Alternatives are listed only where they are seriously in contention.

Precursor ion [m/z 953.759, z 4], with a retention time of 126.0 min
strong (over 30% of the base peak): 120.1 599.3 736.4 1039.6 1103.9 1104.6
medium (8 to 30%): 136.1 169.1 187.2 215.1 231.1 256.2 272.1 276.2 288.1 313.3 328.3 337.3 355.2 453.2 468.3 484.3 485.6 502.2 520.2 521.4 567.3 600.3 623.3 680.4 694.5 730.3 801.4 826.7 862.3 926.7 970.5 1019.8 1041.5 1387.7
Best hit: VDGASVDALAAAFGFTLPASVEATYPVLRPILPPEEK - 0.90
PTMs: none | Elemental formula: C176H275N41O53 | Monoisotopic mass: 3811.0084 Da | From protein: Uncharacterized protein (SPN3US_0224, G5DEW7) | Residues: 18-54 | Species: Salmonella phage | Measured neutral mass: 3811.007 Da
Fragment matches:
120.1 imm(F)
136.1 imm(Y)
187.2 a2
215.1 b2
272.1 b3
276.2 y2
484.3 y4-H2O
502.2 y4
521.4 b12^2+
599.3 y5
600.3 y5 isotope
623.3 b14^2+
680.4 y18^3+
694.5 y12^2+ or y6-H2O
736.4 y20^3+
826.7 y14^2+
862.3 y15^2+
926.7 y16^2+
970.5 b11
1019.8 y18^2+
1041.5 b12
1103.9 y20^2+
1387.7 y12

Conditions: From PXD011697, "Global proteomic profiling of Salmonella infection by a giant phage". Source organism: Salmonella phage SPN3US. Conditions of this sample: material: cells; medium: M9CA medium with glucose. The peptides result from digestion with trypsin. Note that the instrument was Orbitrap Fusion Lumos. Fragment m/z values are accurate only to about 0.5.